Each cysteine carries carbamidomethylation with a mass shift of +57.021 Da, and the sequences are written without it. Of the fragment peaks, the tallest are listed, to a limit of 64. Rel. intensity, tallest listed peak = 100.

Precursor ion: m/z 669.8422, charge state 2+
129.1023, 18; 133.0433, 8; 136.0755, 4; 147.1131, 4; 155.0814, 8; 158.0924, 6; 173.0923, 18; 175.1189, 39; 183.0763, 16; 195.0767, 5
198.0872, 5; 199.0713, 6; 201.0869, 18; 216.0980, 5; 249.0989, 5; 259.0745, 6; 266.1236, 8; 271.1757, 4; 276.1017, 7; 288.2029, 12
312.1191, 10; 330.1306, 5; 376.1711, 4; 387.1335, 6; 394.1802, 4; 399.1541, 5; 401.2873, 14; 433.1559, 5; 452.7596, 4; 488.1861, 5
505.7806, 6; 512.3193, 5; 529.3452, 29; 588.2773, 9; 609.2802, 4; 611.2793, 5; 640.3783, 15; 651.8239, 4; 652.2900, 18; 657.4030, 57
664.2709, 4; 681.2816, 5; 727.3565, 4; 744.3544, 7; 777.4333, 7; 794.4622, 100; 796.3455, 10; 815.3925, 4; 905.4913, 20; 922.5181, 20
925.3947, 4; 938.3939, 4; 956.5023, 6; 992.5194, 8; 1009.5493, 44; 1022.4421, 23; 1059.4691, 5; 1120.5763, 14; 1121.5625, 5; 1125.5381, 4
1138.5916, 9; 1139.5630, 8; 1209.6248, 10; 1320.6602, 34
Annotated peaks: 794.4622 is y6, 657.4030 is y5, 1009.5493 is y8, 175.1189 is y1, 529.3452 is y4, 905.4913 is y7-NH3, 922.5181 is y7, 173.0923 is a2, 201.0869 is b2, 183.0763 is b2-H2O, 640.3783 is y5-NH3, 1120.5763 is y9-H2O, 401.2873 is y3, 288.2029 is y2, 312.1191 is b3-H2O, 1209.6248 is y10, 1138.5916 is y9, 266.1236 is int(QH), 992.5194 is y8-NH3, 777.4333 is y6-NH3, 158.0924 is y1-NH3, 330.1306 is b3, 216.0980 is int(SQ), 512.3193 is y4-NH3, 1121.5625 is y9-NH3, 399.1541 is b4-H2O, 198.0872 is int(SQ-H2O), 938.3939 is b8, 394.1802 is int(QHQ), 664.2709 is b6-H2O, 271.1757 is y2-NH3
Match: EAESQHQQLLR (prob. 99%)
Modified residues: none
Calculated monoisotopic mass: 1337.6688 Da
Share of listed intensity explained: 67%
Backbone bonds with an ion: 10 of 10
Precursor neutral mass: 1337.670 Da

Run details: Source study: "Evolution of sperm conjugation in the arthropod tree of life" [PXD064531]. The study traces how sperm conjugation evolved across arthropods and uses comparative proteomics of spermatostyles (sperm conjugate structures) from true bugs to test for molecular convergence with beetles. Spermatostyles pooled from several males were prepared in two replicate samples per species, each split into four gel slices. Sample details: organism: Cuerna striata; material: spermatostyles (pooled from several males); extract: SDS-PAGE gel slice, in-gel tryptic digest; fraction: gel slice 3. Digestion: trypsin. The instrument used was Orbitrap Fusion Lumos.